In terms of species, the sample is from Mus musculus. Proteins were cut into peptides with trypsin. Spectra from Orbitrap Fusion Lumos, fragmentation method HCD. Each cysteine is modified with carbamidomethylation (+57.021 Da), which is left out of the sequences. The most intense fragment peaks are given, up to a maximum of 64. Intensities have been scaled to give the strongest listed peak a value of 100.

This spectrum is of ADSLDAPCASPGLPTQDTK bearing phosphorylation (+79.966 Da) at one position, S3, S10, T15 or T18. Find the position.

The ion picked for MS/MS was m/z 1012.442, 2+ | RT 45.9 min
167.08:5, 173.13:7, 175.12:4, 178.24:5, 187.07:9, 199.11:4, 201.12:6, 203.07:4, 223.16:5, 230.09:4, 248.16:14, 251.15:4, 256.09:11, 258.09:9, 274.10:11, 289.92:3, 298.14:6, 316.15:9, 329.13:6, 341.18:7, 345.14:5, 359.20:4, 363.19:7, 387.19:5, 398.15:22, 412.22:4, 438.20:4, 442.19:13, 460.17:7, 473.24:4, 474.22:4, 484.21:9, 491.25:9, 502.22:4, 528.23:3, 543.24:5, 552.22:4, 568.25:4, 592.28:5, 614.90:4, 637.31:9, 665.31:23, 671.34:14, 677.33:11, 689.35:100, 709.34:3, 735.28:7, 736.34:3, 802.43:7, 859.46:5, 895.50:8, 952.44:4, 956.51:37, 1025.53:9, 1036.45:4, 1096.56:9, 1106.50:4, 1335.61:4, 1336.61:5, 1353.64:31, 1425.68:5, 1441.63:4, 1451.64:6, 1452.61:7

S10 is the site: ADSLDAPCAS[Phospho]PGLPTQDTK. Supporting ion data: y6 at 689.35, y7 at 802.43 and y9 at 956.51. Fit: S10, not T15. Take b3 at 274.10, b4 at 387.19 and y13 at 1451.64: this evidence fits S10 and not S3. A fit to y2 at 248.16, y6 at 689.35 and y9 at 956.51 is obtained with S10 and not with T18.

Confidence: secure, 99%
Interpreted peaks: y2 248.16, y3 363.19, y4 491.25, y5 592.28, y6 689.35, y7 802.43, y8 859.46, y9 956.51, y13 1451.64, b2 187.07, b3 274.10, b4 387.19, b5 502.22, y4-H2O 473.24, y4-NH3 474.22, y6-H2O 671.34, y10-H3PO4 1025.53, y10-NH3 1106.50, y11-H3PO4 1096.56, y13-H3PO4 1353.64, y13-H3PO4 2+ 677.33, b3-H2O 256.09, b5-H2O 484.21, int SL-CO 173.13, int PT 199.11, int SL 201.12, int DS 203.07, int PC-CO 230.09, int PC 258.09, int DSL-H2O 298.14, int DSL 316.15, int APC 329.13, int PTQD 442.19